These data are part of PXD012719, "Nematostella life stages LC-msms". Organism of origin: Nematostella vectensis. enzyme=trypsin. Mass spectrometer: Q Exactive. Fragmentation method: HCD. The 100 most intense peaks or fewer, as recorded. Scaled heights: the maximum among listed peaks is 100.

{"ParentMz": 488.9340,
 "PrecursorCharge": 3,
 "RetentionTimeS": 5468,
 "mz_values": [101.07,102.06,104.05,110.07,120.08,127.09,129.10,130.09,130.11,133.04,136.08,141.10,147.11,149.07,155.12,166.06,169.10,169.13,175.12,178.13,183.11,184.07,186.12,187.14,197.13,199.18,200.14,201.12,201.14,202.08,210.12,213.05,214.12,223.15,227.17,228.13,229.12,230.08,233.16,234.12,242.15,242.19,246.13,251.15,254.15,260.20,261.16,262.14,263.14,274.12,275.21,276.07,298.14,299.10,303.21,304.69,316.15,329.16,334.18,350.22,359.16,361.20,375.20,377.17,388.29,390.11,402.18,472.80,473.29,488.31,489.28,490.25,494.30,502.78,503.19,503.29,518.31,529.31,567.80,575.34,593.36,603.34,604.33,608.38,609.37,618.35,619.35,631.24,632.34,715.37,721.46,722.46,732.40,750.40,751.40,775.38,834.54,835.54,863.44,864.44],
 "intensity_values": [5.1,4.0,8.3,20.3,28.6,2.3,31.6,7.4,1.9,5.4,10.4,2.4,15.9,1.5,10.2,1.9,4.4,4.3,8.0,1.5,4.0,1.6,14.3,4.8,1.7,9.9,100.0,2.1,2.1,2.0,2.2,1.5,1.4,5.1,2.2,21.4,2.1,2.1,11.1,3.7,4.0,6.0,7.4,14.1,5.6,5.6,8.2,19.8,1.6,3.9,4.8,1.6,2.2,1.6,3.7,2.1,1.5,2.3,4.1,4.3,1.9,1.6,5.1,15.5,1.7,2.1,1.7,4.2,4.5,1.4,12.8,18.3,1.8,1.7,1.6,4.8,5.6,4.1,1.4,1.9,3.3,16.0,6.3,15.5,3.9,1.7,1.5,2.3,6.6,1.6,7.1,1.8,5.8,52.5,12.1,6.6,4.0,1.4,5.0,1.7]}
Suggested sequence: NDC[+57.0215]LQLLGYLKK (confidence 0.90)
Modified residues: carbamidomethylation on C3 | Calculated monoisotopic mass: 1463.7806 Da | Bond coverage: 9 of 11 | Observed mass: 1463.780 Da | Order not fixed by the main ion series: N1-D2, G8-Y9
Peak identities:
ion	m/z
y1	147.11
y2	275.21
y3	388.29
y5	608.38
y5^2	304.69
y6	721.46
y7	834.54
b2	230.08
b3	390.11
b4	503.19
b5	631.24
y1-H2O	129.10
y1-NH3	130.09
y8-NH3^2	473.29
b2-NH3	213.05
a2	202.08
immonium Q	101.07
immonium C(cam)	133.04
immonium Y	136.08
y1-H2O iso1	130.11
y5 iso1	609.37
y6 iso1	722.46